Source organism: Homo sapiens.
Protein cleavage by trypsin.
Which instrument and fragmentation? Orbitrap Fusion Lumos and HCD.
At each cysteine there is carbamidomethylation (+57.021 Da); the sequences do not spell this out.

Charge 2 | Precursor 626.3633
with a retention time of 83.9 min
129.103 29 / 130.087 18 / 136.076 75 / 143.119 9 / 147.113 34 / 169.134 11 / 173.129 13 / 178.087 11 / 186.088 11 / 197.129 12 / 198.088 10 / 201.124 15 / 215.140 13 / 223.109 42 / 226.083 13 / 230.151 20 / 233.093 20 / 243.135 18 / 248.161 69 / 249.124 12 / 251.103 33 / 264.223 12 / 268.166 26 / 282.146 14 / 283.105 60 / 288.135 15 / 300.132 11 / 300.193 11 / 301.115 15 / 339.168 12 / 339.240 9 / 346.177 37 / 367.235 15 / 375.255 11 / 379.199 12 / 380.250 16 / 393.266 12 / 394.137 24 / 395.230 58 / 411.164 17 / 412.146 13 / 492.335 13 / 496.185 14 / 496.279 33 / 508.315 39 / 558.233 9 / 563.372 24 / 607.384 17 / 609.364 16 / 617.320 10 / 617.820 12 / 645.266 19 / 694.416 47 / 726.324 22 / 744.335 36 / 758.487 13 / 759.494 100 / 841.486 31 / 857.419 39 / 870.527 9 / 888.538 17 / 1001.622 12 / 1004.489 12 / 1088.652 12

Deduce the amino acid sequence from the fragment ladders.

From precursor m/z 626.3633 and charge 2+, the neutral mass comes to 1250.712 Da.

y series, C-terminal residue first, counted from water plus a proton (19.018):
y 264.223: +245.205 = an unassigned stretch
y 393.266: +129.043 = E
y 492.335: +99.069 = V
y 563.372: +71.037 = A
y 759.494: +196.122 = a gap (could be P + V, in either order)
y 888.538: +129.044 = E
y 1001.622: +113.084 = L/I
y 1088.652: +87.030 = S
Step from the final y ion to the whole peptide (MH+): 163.07 = Y

Result: YSLE{196.122}AVE{245.205}, incomplete where a mass is shown. Leu and Ile weigh the same, so both are written L.

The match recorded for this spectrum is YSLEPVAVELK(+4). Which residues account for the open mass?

Gap 196.122 -> PV (196.121)
Gap 245.205 -> LK(+4) (245.204)
Total: 1250.706 Da calculated, 1250.712 Da from the precursor.

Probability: 99%
Fragment assignments: 136.076 -> Imm-Y, 223.109 -> a2, 233.093 -> b2-H2O, 251.103 -> b2, 264.223 -> y2, 268.166 -> internal-PVA, 346.177 -> b3-H2O, 367.235 -> internal-PVAV, 375.255 -> y3-H2O, 380.250 -> y7²⁺, 393.266 -> y3, 492.335 -> y4, 496.279 -> internal-PVAVE, 563.372 -> y5, 609.364 -> internal-PVAVEL, 759.494 -> y7, 870.527 -> y8-H2O, 888.538 -> y8, 1001.622 -> y9, 1088.652 -> y10